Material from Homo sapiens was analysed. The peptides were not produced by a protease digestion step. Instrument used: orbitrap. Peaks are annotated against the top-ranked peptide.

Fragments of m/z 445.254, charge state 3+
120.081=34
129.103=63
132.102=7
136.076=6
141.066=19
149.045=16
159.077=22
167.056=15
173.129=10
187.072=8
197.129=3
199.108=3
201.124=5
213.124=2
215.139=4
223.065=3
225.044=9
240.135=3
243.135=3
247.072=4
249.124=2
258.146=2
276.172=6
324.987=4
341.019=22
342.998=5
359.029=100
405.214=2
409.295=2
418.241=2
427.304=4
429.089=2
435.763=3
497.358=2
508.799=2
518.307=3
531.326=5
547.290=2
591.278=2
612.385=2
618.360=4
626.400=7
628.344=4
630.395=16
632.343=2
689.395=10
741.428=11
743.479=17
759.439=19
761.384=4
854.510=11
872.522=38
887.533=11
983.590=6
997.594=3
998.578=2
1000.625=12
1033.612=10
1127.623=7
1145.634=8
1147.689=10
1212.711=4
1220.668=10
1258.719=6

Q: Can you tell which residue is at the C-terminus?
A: Leucine or isoleucine [L/I].

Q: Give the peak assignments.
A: 132.102 = y1 +L; 531.326 = y4 +RKD; 630.395 = y5 +V; 743.479 = y6 +L; 872.522 = y7 +E; 1000.625 = y8 +K; 1147.689 = y9 +F; 187.072 = b2 +GE; 591.278 = b5 +FKE; 612.385 = y5-H2O; 854.510 = y7-H2O; 983.590 = y8-NH3; 1258.719 = y10-H2O; 159.077 = a2; 405.214 = internal EFK; 497.358 = internal LVRK; 120.081 = imm(F)

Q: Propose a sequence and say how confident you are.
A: GEFKELVRKDL 99%

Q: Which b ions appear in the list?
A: b2 and b5.